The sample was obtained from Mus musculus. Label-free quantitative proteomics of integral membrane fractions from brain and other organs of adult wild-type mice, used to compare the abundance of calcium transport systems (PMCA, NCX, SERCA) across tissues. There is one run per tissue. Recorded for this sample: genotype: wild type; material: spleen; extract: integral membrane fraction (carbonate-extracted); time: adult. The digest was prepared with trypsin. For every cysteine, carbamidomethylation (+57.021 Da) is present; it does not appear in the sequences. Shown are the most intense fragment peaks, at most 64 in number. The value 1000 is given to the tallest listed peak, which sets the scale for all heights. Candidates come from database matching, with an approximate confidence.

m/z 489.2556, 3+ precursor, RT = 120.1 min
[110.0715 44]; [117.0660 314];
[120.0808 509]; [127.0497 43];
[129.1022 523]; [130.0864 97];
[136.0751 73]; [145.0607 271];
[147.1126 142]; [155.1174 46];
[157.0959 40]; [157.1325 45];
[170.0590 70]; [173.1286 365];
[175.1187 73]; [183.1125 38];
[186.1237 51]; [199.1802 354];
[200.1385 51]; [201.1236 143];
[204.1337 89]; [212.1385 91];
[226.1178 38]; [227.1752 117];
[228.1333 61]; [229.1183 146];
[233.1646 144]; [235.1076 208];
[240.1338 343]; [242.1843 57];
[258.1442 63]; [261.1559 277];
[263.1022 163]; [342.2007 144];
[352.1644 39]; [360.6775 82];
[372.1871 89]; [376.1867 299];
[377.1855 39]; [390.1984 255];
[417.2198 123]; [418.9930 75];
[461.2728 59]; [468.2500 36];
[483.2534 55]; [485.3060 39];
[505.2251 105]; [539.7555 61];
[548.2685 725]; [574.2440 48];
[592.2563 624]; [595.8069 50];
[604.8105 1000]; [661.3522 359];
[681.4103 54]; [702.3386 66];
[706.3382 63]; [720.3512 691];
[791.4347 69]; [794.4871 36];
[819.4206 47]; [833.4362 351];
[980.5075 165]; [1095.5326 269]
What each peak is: 117.0660 a2, 120.0808 imm(F), 127.0497 b2-H2O, 129.1022 y1-H2O, 130.0864 y1-NH3, 145.0607 b2, 147.1126 y1, 173.1286 int(SL-CO), 183.1125 int(SL-H2O), 186.1237 y2-H2O, 199.1802 int(LL-CO), 201.1236 int(SL), 204.1337 y2, 227.1752 int(LL), 229.1183 int(LD), 235.1076 int(DF-CO), 240.1338 b3-H2O, 242.1843 int(LK), 258.1442 b3, 261.1559 y3, 263.1022 int(DF), 342.2007 int(LLD), 352.1644 y7-NH3^2, 360.6775 y7^2, 372.1871 y4-H2O, 376.1867 int(LDF), 390.1984 y4, 417.2198 y8^2, 483.2534 precursor-H2O^3, 505.2251 y5, 539.7555 y10-NH3^2, 548.2685 y10^2, 574.2440 y6-H2O, 592.2563 y6, 595.8069 y11-H2O^2, 604.8105 y11^2, 661.3522 y12^2, 702.3386 y7-H2O, 720.3512 y7, 833.4362 y8, 980.5075 y9, 1095.5326 y10
Best match: GSLLDFLKSDEGGK (firm)
Modifications: none | Molecular formula: C64H104N16O23 | Monoisotopic mass: 1464.7460 Da | Matched intensity: 88% | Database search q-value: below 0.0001 | Source protein: Tyrosine-protein kinase Lyn (Lyn, P25911) | Species: Mus musculus | Precursor neutral mass: 1464.745 Da